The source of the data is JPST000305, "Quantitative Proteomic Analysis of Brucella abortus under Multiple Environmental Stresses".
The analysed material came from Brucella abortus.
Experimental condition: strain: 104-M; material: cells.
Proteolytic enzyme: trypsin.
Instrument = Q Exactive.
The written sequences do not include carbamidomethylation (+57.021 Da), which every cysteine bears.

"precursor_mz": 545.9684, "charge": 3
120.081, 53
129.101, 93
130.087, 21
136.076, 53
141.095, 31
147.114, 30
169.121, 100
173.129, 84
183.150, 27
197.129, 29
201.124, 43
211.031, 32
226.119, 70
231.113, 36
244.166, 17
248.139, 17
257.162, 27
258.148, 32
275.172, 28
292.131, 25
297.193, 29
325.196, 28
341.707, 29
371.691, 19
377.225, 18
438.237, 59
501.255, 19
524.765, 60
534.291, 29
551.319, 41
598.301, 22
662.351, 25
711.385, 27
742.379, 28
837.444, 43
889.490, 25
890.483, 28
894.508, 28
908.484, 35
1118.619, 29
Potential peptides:
  QFNKPLAGTQLYQK (confident, 99%)
PTMs: none | Chemical formula: C75H118N20O21 | Precursor mass error: +3.3 ppm | Source protein: glutaryl-CoA dehydrogenase (ETF) (BruAb1_1091, Q57D52) | Position in protein: 280-293
Peak identities: y1 = 147.114, y2 = 275.172, y3 = 438.237, y4 = 551.319, y7 = 837.444, y8 = 908.484, y10 = 1118.619, y1-H2O = 129.101, y1-NH3 = 130.087, y2-H2O = 257.162, y2-NH3 = 258.148, y4-NH3 = 534.291, y5-NH3 = 662.351, y8-H2O = 890.483, b5-NH3 = 598.301, b6-NH3 = 711.385, a2 = 248.139, internal-YQ = 292.131, Imm-F = 120.081, Imm-Y = 136.076